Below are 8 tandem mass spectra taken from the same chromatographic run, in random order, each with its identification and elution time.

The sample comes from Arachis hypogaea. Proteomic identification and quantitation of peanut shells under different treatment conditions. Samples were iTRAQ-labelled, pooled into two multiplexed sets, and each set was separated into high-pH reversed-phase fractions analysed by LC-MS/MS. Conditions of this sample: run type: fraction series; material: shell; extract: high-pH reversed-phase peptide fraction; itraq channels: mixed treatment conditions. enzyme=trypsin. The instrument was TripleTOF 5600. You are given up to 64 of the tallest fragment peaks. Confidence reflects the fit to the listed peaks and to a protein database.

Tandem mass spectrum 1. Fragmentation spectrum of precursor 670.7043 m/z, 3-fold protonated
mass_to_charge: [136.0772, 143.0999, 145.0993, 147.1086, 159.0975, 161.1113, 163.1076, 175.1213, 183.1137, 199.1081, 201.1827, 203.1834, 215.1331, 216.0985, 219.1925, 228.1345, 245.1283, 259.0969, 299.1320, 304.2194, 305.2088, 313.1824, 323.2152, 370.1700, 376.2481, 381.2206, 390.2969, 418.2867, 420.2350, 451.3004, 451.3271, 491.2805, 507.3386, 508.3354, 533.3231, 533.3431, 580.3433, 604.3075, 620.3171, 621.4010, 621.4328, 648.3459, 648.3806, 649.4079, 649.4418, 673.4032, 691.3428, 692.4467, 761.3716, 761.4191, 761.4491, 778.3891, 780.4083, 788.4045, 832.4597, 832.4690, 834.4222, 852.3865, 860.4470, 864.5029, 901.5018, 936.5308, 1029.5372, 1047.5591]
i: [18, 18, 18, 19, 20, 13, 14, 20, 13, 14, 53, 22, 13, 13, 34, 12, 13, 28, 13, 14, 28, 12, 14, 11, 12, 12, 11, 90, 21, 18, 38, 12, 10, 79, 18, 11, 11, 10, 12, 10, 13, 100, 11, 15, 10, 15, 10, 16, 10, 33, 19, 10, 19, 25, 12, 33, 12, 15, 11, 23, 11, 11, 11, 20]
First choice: [+304.2054]-LDDIASQVGDAIGK[+304.2054] (99%)
Peak identities: 390.2969 = a1 | 451.3271 = y1 | 508.3354 = y2 | 533.3231 = b2 | 621.4328 = y3 | 648.3459 = b3 | 761.4491 = b4 | 788.4045 = y13-NH3^2+ | 832.4690 = b5 | 864.5029 = y6 | 901.5018 = b6-H2O | 1029.5372 = b7-H2O | 1047.5591 = b7
Retention time: 41.8 min

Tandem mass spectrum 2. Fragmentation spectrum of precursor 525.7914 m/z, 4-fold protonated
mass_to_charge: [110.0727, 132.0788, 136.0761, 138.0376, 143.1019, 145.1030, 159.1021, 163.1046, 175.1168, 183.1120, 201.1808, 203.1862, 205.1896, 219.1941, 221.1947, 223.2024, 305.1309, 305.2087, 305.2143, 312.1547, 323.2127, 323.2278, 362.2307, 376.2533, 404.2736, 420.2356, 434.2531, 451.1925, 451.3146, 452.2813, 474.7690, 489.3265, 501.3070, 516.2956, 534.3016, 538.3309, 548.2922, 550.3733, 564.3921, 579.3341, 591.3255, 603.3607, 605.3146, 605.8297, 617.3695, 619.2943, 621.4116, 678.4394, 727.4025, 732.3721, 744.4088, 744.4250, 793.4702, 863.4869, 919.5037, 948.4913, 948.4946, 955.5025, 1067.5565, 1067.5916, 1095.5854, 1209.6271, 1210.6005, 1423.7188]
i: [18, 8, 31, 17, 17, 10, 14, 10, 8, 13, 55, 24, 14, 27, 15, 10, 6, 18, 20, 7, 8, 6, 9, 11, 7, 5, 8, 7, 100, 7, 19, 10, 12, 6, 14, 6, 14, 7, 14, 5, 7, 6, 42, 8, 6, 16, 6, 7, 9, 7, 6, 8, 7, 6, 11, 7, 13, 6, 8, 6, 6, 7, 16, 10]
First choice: [+304.2054]-GRPEFGFNVNGGLK[+304.2054] (99%)
Peak identities: 305.2087 = tag ion | 362.2307 = b1 | 451.3146 = y1 | 501.3070 = b2-NH3 | 548.2922 = b7^2+ | 564.3921 = y2 | 605.3146 = b8^2+ | 621.4116 = y3 | 678.4394 = y4 | 727.4025 = b4-NH3 | 744.4250 = b4 | 1067.5916 = a7 | 1095.5854 = b7 | 1209.6271 = b8
Retention time: 20.9 min

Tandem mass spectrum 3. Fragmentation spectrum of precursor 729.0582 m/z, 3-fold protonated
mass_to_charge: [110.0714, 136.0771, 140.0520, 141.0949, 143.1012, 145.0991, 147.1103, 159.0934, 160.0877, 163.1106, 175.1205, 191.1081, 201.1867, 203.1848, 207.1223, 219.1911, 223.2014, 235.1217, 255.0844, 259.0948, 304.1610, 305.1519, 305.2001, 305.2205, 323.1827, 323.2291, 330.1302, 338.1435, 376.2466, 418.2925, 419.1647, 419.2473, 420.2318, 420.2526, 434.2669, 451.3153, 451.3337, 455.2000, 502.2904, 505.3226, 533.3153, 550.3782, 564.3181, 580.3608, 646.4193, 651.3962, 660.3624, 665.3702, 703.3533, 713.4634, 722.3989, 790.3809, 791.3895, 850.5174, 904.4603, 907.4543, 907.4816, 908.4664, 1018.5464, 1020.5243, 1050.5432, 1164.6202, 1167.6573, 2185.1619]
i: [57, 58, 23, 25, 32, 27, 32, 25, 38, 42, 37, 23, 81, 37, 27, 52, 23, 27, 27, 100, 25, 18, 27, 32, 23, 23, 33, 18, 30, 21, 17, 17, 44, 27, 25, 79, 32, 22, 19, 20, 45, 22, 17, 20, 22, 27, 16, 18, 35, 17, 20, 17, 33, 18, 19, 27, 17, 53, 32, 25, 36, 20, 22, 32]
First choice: [+304.2054]-DLIWADYGPHYVK[+304.2054] (99%)
Peak identities: 110.0714 = immonium H | 136.0771 = immonium Y | 159.0934 = immonium W | 420.2318 = b1 | 451.3153 = y1 | 455.2000 = YGPH internal | 505.3226 = a2 | 533.3153 = b2 | 550.3782 = y2 | 646.4193 = b3 | 713.4634 = y3 | 850.5174 = y4 | 1018.5464 = b6 | 1167.6573 = y7
Retention time: 28.9 min

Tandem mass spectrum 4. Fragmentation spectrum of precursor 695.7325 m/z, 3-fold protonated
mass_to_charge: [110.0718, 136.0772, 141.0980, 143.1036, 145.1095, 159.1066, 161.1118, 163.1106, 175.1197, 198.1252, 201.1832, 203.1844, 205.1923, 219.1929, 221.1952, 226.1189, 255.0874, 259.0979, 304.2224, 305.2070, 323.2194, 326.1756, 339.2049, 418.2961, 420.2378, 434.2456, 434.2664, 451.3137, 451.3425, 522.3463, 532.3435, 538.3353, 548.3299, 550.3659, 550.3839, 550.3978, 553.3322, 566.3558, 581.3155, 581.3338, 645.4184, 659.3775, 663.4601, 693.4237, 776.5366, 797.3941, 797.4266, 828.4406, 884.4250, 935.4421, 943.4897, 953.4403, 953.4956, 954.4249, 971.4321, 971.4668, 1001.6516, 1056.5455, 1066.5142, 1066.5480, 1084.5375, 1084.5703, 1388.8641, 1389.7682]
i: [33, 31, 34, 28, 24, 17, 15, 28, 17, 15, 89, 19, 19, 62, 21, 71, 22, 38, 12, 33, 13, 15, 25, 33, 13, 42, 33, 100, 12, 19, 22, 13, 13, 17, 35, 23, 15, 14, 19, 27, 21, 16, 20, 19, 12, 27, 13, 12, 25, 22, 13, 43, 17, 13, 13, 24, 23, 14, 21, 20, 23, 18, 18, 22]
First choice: [+304.2054]-EFSESSIPQLLVK[+304.2054] (99%)
Peak identities: 434.2456 = b1 | 451.3137 = y1 | 550.3839 = y2 | 553.3322 = a2 | 581.3155 = b2 | 663.4601 = y3 | 776.5366 = y4 | 797.3941 = b4 | 884.4250 = b5 | 953.4403 = b6-H2O | 971.4668 = b6 | 1001.6516 = y6 | 1056.5455 = a7 | 1066.5480 = b7-H2O | 1084.5375 = b7
Retention time: 34.6 min

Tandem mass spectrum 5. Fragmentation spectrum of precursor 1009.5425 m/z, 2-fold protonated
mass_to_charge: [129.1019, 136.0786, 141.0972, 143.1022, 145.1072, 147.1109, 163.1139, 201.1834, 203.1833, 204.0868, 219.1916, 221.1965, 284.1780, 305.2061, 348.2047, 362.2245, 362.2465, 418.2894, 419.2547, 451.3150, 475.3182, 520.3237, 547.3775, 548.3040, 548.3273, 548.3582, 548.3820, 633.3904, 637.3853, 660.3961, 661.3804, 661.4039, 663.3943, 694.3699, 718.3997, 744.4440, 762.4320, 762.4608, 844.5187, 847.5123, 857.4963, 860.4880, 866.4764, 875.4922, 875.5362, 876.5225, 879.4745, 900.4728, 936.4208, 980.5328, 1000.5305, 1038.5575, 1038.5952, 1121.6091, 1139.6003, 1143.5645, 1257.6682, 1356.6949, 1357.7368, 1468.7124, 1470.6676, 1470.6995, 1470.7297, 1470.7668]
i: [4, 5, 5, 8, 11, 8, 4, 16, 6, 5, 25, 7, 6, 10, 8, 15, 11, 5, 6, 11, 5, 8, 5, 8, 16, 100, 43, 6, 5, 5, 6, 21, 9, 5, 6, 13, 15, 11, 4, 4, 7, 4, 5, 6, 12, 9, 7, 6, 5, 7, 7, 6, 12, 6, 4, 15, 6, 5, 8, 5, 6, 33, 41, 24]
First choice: [+304.2054]-GWLTIYTSEDPK[+304.2054] (99%)
Peak identities: 136.0786 = immonium Y | 451.3150 = y1 | 520.3237 = a2 | 548.3040 = b2 | 633.3904 = a3 | 661.4039 = b3 | 663.3943 = y3 | 744.4440 = b4-H2O | 762.4320 = b4 | 875.5362 = b5 | 879.4745 = y5 | 980.5328 = y6 | 1038.5952 = b6 | 1121.6091 = b7-H2O | 1143.5645 = y7 | 1357.7368 = y9 | 1470.7297 = b10
Retention time: 30.7 min

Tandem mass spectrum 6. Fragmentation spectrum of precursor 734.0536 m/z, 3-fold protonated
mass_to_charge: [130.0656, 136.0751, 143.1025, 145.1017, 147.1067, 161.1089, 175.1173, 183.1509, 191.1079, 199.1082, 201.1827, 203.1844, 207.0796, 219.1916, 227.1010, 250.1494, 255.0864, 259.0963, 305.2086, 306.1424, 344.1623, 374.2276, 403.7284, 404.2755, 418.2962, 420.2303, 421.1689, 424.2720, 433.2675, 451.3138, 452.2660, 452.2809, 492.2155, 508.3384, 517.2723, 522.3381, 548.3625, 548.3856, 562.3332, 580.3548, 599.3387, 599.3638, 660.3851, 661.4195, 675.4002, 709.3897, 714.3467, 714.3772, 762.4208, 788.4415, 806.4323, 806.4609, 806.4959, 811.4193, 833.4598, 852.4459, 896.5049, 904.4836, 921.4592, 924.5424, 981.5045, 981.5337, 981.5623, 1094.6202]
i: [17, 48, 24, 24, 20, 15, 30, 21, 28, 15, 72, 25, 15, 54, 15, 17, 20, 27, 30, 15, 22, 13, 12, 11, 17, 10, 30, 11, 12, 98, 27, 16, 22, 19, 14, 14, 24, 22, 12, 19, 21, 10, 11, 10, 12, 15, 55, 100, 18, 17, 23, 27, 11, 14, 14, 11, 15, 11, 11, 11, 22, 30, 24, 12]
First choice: [+304.2054]-FFDPLGLANDPEEK[+304.2054] (99%)
Peak identities: 305.2086 = tag ion | 403.7284 = y4^2+ | 451.3138 = y1 | 452.2809 = b1 | 580.3548 = y2 | 599.3387 = b2 | 709.3897 = y3 | 714.3772 = b3 | 788.4415 = y4-H2O | 806.4609 = y4 | 811.4193 = b4 | 921.4592 = y5 | 981.5337 = b6 | 1094.6202 = b7
Retention time: 43.4 min

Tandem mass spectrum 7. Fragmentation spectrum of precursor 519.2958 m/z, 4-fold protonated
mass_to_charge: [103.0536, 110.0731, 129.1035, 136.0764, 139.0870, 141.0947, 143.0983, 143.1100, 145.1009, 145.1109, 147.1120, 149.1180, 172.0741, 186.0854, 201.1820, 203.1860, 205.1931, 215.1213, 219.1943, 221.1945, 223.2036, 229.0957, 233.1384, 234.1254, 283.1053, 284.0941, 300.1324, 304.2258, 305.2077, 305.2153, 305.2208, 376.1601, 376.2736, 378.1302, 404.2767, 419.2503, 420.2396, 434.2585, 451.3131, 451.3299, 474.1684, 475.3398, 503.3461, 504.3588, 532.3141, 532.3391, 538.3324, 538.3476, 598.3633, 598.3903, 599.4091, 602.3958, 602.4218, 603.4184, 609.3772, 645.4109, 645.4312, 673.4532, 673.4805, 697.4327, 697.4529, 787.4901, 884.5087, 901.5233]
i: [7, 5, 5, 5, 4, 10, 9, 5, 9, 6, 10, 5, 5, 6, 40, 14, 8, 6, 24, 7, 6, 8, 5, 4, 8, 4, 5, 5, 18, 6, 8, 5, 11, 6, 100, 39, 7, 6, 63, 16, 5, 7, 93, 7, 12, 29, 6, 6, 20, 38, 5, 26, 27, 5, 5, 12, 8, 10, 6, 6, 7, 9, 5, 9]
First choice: [+304.2054]-VVVANNFDDVVFK[+304.2054] (99%)
Peak identities: 186.0854 = AN internal | 376.1601 = NNF internal | 378.1302 = FDD internal | 404.2767 = b1 | 451.3131 = y1 | 503.3461 = b2 | 598.3903 = y2 | 602.4218 = b3 | 673.4532 = b4 | 697.4529 = y3 | 787.4901 = b5 | 884.5087 = b6-NH3 | 901.5233 = b6
Retention time: 34.8 min

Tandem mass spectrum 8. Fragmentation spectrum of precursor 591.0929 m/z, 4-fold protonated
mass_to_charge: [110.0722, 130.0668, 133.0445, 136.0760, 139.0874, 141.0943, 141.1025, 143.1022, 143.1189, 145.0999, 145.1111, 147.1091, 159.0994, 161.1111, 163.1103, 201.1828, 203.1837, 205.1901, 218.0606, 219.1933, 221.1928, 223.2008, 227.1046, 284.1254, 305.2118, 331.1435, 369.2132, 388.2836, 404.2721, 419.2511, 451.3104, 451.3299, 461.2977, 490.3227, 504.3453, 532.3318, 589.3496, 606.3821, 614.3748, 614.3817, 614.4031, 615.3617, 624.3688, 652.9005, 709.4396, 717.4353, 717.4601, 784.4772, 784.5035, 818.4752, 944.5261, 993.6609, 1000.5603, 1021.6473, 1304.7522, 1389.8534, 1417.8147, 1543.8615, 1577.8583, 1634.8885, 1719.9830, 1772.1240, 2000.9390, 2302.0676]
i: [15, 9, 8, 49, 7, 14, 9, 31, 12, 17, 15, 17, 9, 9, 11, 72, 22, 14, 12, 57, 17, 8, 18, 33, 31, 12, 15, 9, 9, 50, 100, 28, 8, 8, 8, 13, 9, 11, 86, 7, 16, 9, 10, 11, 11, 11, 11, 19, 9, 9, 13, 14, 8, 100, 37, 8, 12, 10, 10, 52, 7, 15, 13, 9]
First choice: [+304.2054]-NIGK[+304.2054]PEGIC[+57.0215]GLYK[+304.2054] (99%)
Peak identities: 136.0760 = immonium Y | 419.2511 = b1 | 451.3104 = y1 | 504.3453 = a2 | 532.3318 = b2 | 589.3496 = b3 | 614.3817 = y2 | 615.3617 = b6-H2O^2+ | 624.3688 = b6^2+ | 652.9005 = b7^2+ | 709.4396 = b8^2+ | 784.4772 = y4 | 944.5261 = y5 | 1021.6473 = b4 | 1304.7522 = b7 | 1577.8583 = b9 | 1634.8885 = b10
Retention time: 17.4 min